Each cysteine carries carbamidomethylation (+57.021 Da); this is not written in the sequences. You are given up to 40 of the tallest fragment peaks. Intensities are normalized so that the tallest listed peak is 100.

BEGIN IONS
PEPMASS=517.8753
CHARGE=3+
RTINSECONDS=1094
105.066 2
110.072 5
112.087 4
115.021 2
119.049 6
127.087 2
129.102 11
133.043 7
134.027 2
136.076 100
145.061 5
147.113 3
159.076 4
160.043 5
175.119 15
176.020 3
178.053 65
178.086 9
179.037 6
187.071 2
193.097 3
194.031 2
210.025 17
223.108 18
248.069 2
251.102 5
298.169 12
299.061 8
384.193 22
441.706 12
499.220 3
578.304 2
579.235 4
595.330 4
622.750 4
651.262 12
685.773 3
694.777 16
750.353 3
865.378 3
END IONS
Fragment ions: 112.09 = immonium R-NH3, 133.04 = immonium C(cam), 136.08 = immonium Y, 145.06 = int SG, 175.12 = y1, 223.11 = a2, 248.07 = int SC, 251.10 = b2, 298.17 = y4(2+), 384.19 = y6(2+), 441.71 = y7(2+), 499.22 = y8(2+), 578.30 = y4-NH3, 579.24 = y9(2+), 595.33 = y4, 622.75 = y10(2+), 651.26 = y11(2+), 685.77 = y12-H2O(2+), 694.78 = y12(2+), 750.35 = y6-NH3, 865.38 = y7-NH3
Peptide call: YSGSCDDGDTYRR
ID confidence: 0.99
Not ruled out: none close
Mods: only the fixed ones
Formula: C61H90N20O26S
Calculated mass: 1550.6056 Da
Precursor mass error: -1.0 ppm
Explained intensity: 62%
Bond coverage: 9 of 12
Order not shown by the fragments: G8-D9, T10-R12

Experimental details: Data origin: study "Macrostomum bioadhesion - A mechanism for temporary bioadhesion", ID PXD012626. Sampled organism(s): Macrostomum lignano. The sample: strain: DV1; material: adhesive footprints. Cleaved with trypsin. Instrument: Q Exactive, HCD.